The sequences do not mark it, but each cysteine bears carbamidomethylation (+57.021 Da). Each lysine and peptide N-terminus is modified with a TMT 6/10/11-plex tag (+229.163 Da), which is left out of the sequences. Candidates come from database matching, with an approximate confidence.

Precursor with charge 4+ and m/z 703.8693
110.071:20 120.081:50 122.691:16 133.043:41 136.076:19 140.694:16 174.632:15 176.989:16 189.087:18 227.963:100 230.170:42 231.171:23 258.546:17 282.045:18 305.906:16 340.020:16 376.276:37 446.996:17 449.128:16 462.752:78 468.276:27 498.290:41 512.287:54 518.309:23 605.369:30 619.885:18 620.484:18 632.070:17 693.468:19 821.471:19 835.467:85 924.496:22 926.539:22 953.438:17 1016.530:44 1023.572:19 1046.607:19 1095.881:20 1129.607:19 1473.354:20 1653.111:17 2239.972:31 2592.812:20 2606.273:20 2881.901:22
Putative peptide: THIVEDVVCCAGIIPTNWPFVR, 0.90
Modifications: only the fixed ones | Theoretical neutral mass: 2811.4403 Da | Error: +2.8 ppm | Intensity explained: 36% | Bonds covered: 6 of 21 | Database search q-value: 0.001 | Order not fixed by the main ion series: T1-H2, I3-D6, V8-I13, P15-W18, P19-R22
Fragment annotation:
- Imm-H, 110.071
- Imm-F, 120.081
- Imm-C(cam), 133.043
- whole tag, 230.170
- internal-CCAG, 449.128
- b6++, 462.752
- b2, 468.276
- b7++, 512.287
- y4, 518.309
- b6, 924.496
- y8, 1016.530
- b7, 1023.572
- y9, 1129.607

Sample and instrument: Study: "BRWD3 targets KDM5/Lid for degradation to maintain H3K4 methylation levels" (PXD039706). Derived from Drosophila melanogaster. Sample conditions: material: embryos; time: 18-24 h after egg laying; extract: anti-HA immunoprecipitation; mixed conditions: BRWD3-HA IP and Oregon-R control IP, 3 replicates each. The digestion used trypsin. Spectra were acquired by HCD fragmentation; the instrument was Orbitrap Fusion.